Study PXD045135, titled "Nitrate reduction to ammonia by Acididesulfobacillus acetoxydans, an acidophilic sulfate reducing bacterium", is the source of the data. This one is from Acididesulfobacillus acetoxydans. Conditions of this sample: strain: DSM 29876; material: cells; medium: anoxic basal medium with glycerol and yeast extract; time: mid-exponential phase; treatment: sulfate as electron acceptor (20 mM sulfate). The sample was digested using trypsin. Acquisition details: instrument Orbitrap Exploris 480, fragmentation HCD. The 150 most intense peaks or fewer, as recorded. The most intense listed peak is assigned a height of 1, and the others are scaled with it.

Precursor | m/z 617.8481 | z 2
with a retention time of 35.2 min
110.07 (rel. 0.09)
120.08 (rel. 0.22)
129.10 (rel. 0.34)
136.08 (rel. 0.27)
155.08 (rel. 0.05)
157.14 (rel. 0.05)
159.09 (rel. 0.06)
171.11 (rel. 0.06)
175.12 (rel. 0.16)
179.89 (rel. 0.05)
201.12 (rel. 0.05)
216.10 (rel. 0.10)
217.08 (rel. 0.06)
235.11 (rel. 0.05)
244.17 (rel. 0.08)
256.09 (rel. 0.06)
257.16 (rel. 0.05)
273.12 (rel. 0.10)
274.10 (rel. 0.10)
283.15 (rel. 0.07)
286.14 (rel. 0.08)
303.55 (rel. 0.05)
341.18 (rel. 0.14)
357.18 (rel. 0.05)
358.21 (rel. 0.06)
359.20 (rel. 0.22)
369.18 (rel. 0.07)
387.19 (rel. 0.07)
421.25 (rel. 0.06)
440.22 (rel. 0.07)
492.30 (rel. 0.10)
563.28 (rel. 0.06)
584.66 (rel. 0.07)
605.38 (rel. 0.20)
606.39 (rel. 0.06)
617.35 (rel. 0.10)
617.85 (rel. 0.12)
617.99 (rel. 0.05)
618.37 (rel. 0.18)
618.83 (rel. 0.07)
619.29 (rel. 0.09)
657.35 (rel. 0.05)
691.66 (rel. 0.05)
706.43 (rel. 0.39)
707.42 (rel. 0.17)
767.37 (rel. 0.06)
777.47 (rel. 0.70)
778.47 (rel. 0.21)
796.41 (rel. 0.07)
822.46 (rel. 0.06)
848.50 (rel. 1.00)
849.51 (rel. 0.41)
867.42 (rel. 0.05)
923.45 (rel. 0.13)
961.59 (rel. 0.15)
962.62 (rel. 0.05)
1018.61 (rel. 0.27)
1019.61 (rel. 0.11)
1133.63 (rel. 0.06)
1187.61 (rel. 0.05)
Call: TN[Deamidated]GLAATLAFVR
Match probability: 98%
Modifications: deamidation on N2
Calculated mass: 1233.6717 Da
Precursor error: +8.0 ppm
Backbone bonds with an ion: 10 of 11
Protein: CRISPR type III-B/RAMP module-associated protein Cmr5 (DEACI_0429, A0A8S0WHN3)
Position in protein: 51-62
Organism: Acididesulfobacillus acetoxydans
Observed mass: 1233.682 Da
Residues the ladder does not order: F10-V11
Labelled peaks: {"175.12": "y1", "421.25": "y3", "492.30": "y4", "605.38": "y5", "706.43": "y6", "777.47": "y7", "848.50": "y8", "961.59": "y9", "1018.61": "y10", "1133.63": "y11", "217.08": "b2", "274.10": "b3", "387.19": "b4", "257.16": "y2-NH3", "256.09": "b3-H2O", "369.18": "b4-H2O", "440.22": "b5-H2O", "796.41": "b9-H2O", "359.20": "a4", "617.85": "precursor^2+", "171.11": "GL internal", "286.14": "N[Deamidated]GL internal", "357.18": "N[Deamidated]GLA internal", "120.08": "imm F", "707.42": "y6 isotope", "778.47": "y7 isotope", "849.51": "y8 isotope", "1019.61": "y10 isotope"}